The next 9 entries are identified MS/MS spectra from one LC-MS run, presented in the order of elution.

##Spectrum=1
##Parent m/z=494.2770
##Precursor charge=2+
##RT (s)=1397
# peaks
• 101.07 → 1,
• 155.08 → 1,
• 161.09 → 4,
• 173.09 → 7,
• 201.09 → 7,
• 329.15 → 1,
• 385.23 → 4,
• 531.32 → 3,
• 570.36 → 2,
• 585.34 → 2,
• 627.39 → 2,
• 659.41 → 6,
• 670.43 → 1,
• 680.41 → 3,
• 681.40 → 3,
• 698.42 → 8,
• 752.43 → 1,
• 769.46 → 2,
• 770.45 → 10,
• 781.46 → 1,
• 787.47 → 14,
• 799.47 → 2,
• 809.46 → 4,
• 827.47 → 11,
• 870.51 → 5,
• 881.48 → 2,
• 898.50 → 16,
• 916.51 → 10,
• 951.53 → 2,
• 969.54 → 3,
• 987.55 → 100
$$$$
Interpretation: AEQKKLEAA
ID confidence: 0.99
Matched peaks:
161.09	y2
531.32	y5
659.41	y6
787.47	y7
916.51	y8
201.09	b2
329.15	b3
585.34	b5
698.42	b6
827.47	b7
898.50	b8
769.46	y7-H2O
770.45	y7-NH3
385.23	y7-H2O^2
680.41	b6-H2O
681.40	b6-NH3
809.46	b7-H2O
881.48	b8-NH3
173.09	a2
670.43	a6
799.47	a7
870.51	a8
987.55	parent
101.07	Imm-Q

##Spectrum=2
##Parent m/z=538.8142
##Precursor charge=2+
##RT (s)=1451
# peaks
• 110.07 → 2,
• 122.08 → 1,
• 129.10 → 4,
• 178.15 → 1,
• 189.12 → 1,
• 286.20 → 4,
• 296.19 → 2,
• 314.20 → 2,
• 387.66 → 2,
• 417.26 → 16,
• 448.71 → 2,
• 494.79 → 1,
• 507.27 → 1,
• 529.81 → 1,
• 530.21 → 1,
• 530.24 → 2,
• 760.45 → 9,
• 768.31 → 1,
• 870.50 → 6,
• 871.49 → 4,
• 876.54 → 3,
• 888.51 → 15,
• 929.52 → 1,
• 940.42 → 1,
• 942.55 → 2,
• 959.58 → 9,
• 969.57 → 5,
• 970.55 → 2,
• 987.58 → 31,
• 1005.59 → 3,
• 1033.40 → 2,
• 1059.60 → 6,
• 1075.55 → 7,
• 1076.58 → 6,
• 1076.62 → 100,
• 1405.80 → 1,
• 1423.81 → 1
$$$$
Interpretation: AERKFKQVA
ID confidence: 0.99
Matched peaks:
189.12	y2
876.54	y7
1005.59	y8
760.45	b6
888.51	b7
987.58	b8
870.50	b7-H2O
871.49	b7-NH3
969.57	b8-H2O
970.55	b8-NH3
959.58	a8
529.81	parent-H2O^2
1076.62	parent

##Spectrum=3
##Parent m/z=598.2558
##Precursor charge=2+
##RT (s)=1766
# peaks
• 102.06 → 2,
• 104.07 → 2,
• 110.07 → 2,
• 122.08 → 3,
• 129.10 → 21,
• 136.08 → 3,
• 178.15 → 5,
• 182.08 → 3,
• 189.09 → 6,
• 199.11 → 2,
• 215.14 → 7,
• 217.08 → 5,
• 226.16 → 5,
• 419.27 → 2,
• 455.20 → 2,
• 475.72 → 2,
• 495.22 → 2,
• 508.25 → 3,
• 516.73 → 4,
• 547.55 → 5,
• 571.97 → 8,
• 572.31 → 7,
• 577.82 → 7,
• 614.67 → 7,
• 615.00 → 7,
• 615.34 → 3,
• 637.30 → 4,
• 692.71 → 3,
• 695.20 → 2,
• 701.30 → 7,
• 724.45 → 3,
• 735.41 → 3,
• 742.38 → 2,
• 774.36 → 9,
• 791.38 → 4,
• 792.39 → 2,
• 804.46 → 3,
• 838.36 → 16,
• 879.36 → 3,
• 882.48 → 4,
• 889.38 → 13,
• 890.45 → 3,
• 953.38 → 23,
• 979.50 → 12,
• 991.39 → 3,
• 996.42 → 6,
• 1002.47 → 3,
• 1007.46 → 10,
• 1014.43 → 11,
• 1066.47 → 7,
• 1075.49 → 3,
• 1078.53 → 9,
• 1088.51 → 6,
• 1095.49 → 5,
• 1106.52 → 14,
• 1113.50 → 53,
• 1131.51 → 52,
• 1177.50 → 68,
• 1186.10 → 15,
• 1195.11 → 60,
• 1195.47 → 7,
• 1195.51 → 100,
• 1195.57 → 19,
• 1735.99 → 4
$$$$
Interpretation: ELDHERM(+15.99)SY
ID confidence: 0.90
Matched peaks:
182.08	y1
701.30	y5
838.36	y6
953.38	y7
1066.47	y8
495.22	b4
1014.43	b8
508.25	y4-CH4SO
637.30	y5-CH4SO
774.36	y6-CH4SO
889.38	y7-CH4SO
1002.47	y8-CH4SO
455.20	b7-H2O^2
996.42	b8-H2O
102.06	a1
215.14	a2
1195.51	parent
110.07	Imm-H
136.08	Imm-Y

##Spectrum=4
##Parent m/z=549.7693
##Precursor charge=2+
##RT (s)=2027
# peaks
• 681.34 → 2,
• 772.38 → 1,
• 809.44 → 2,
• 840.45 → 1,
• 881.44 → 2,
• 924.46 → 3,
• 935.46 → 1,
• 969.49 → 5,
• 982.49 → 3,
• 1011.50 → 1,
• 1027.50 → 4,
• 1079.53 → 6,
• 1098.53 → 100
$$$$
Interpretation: EERARFYGA
ID confidence: 0.90
Matched peaks:
840.45	y7
969.49	y8
772.38	b6-NH3
1098.53	parent

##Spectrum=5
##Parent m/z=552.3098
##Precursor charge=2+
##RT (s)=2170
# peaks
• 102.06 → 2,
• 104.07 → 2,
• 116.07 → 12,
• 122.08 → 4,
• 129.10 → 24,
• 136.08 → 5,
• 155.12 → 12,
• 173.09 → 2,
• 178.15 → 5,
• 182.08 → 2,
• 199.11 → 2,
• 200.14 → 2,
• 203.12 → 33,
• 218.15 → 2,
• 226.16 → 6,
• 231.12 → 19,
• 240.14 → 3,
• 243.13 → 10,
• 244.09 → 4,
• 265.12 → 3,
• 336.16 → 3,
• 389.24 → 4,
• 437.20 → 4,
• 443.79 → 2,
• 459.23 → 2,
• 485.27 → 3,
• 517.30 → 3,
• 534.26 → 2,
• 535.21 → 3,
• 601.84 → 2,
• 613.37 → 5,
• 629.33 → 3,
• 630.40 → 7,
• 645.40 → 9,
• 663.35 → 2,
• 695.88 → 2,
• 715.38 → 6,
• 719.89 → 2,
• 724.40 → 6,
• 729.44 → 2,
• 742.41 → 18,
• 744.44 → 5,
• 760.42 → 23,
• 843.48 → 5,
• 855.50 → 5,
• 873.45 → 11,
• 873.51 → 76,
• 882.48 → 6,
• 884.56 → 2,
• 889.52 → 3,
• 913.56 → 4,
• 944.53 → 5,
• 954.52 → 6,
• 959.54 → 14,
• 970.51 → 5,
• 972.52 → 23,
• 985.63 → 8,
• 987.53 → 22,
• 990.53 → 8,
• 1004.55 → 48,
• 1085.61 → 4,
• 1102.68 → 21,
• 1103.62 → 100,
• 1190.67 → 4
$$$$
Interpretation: VMLDKQKEL
ID confidence: 0.99
Matched peaks:
389.24	y3
517.30	y4
645.40	y5
760.42	y6
873.51	y7
1004.55	y8
231.12	b2
459.23	b4
715.38	b6
843.48	b7
972.52	b8
243.13	y2-H2O
742.41	y6-H2O
855.50	y7-H2O
987.53	y8-NH3
954.52	b8-H2O
203.12	a2
944.53	a8
1103.62	parent
485.27	internal LDKQ
102.06	Imm-E

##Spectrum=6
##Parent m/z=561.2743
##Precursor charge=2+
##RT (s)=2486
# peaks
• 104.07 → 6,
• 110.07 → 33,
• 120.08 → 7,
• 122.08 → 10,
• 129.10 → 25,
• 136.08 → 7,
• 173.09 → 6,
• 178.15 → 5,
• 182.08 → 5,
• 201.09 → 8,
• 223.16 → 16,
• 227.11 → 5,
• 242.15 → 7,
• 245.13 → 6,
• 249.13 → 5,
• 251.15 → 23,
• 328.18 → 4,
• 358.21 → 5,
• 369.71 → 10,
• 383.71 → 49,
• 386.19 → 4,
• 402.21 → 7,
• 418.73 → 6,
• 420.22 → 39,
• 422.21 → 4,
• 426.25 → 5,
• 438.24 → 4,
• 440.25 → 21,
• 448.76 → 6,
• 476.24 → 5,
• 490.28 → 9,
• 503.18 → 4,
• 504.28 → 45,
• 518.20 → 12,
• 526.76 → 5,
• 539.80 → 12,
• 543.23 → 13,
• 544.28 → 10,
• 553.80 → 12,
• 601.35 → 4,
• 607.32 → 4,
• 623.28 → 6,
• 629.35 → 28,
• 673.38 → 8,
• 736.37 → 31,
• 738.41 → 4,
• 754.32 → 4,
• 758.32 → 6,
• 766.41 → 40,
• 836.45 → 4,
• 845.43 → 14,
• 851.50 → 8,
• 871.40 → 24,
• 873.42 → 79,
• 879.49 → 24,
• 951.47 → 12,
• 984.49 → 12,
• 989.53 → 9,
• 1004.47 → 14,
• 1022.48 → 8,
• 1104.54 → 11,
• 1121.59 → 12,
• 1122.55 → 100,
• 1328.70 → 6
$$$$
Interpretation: HLINEEHMV
ID confidence: 0.99
Matched peaks:
249.13	y2
386.19	y3
758.32	y6
871.40	y7
984.49	y8
251.15	b2
607.32	b5
736.37	b6
873.42	b7
1004.47	b8
223.16	a2
845.43	a7
110.07	Imm-H

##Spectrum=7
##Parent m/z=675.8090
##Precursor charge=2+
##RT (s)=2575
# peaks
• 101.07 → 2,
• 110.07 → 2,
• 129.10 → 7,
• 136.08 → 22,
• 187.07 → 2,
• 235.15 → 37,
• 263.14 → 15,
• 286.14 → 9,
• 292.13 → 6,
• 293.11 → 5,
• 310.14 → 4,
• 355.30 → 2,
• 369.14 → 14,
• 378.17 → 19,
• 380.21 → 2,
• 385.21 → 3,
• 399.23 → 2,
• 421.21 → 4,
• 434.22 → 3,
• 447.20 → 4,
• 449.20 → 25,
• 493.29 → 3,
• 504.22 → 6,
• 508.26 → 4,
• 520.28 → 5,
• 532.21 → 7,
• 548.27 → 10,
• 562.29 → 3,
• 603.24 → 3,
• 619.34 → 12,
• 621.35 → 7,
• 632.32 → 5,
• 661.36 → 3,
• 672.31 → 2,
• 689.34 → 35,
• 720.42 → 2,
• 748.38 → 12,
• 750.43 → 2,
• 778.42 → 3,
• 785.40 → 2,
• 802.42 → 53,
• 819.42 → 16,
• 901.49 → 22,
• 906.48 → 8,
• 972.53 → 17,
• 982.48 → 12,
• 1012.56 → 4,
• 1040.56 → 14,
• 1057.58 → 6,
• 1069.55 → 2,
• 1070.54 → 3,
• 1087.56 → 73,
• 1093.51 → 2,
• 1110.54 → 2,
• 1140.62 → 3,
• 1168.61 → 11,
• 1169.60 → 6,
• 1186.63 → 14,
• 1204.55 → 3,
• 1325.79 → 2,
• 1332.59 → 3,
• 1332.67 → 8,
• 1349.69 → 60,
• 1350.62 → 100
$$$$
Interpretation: (-17.03)-QEQYAEGKMRGA
ID confidence: 0.90
Matched peaks:
434.22	y4
619.34	y6
748.38	y7
819.42	y8
982.48	y9
1110.54	y10
369.14	b3
532.21	b4
603.24	b5
1204.55	b10
1093.51	y10-NH3
1350.62	parent
101.07	Imm-Q
136.08	Imm-Y
Likely interfering peptide: YVDAVLGKGHQY (2+), giving b2 263.14, y2 310.14, b3 378.17, y3 447.20, b4 449.20, y4 504.22, b5 548.27, y5 632.32, b6 661.36, y6 689.34, y7 802.42, y8 901.49, y9 972.53, b10 1040.56, y10 1087.56, b11 1168.61, y11 1186.63

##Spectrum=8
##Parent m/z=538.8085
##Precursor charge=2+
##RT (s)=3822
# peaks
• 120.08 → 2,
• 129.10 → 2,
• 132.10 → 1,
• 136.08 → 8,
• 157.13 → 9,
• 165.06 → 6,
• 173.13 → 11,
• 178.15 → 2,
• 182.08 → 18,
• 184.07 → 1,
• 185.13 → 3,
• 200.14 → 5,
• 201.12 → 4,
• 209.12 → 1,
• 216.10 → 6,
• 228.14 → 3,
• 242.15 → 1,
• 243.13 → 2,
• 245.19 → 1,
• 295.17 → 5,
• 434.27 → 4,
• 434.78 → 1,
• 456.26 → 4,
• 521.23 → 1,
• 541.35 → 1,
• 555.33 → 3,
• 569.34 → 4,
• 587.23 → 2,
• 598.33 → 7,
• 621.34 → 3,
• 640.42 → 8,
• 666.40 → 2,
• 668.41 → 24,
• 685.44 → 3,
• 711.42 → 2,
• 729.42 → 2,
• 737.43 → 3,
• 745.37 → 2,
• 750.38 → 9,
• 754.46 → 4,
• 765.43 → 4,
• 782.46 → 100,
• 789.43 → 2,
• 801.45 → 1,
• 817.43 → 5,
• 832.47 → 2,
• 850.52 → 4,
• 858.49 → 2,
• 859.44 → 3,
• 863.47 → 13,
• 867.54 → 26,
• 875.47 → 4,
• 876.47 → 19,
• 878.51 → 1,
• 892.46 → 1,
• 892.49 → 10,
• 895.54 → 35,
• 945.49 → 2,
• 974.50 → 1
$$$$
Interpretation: AIDRLVNIY
ID confidence: 0.99
Matched peaks:
182.08	y1
295.17	y2
892.49	y7
185.13	b2
456.26	b4
569.34	b5
668.41	b6
782.46	b7
895.54	b8
875.47	y7-NH3
765.43	b7-NH3
878.51	b8-NH3
157.13	a2
541.35	a5
640.42	a6
754.46	a7
867.54	a8
200.14	internal NI-CO
228.14	internal NI
136.08	Imm-Y

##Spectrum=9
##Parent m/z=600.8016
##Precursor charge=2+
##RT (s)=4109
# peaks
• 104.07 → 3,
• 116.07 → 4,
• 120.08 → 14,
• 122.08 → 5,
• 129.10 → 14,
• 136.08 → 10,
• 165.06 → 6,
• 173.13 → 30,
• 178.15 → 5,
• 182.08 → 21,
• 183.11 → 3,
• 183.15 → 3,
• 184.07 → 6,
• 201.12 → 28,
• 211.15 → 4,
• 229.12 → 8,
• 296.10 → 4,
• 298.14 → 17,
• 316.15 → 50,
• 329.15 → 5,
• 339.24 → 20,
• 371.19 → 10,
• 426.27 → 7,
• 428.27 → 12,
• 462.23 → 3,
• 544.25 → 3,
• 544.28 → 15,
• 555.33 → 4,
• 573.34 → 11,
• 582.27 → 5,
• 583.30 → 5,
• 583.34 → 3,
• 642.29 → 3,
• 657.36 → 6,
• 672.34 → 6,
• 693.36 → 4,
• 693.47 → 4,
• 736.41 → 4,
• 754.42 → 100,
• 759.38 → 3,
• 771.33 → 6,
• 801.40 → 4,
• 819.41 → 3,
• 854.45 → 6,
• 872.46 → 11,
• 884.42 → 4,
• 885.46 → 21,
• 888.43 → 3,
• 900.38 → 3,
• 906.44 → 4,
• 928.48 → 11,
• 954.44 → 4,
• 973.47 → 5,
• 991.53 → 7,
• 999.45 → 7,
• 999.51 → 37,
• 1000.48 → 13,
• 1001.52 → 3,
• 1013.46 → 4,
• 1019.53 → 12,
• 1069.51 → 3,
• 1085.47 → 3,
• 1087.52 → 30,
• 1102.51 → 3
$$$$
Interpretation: LSDMPLKSFY
ID confidence: 0.99
Matched peaks:
182.08	y1
329.15	y2
544.28	y4
657.36	y5
754.42	y6
885.46	y7
1000.48	y8
1087.52	y9
201.12	b2
316.15	b3
544.25	b5
872.46	b8
1019.53	b9
736.41	y6-H2O
1069.51	y9-H2O
183.11	b2-H2O
298.14	b3-H2O
854.45	b8-H2O
1001.52	b9-H2O
173.13	a2
991.53	a9
183.15	internal PL-CO
211.15	internal PL
339.24	internal PLK
426.27	internal PLKS
573.34	internal PLKSF
120.08	Imm-F
136.08	Imm-Y

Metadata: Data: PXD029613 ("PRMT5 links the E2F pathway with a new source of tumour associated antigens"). Sample: Homo sapiens. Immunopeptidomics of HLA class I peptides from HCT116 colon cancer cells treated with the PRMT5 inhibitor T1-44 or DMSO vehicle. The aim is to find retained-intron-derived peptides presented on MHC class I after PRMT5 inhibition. Experimental condition: strain: HCT116; material: colon cancer cells. These are peptides measured without any protease digest. MS/MS acquired on Orbitrap Fusion Lumos.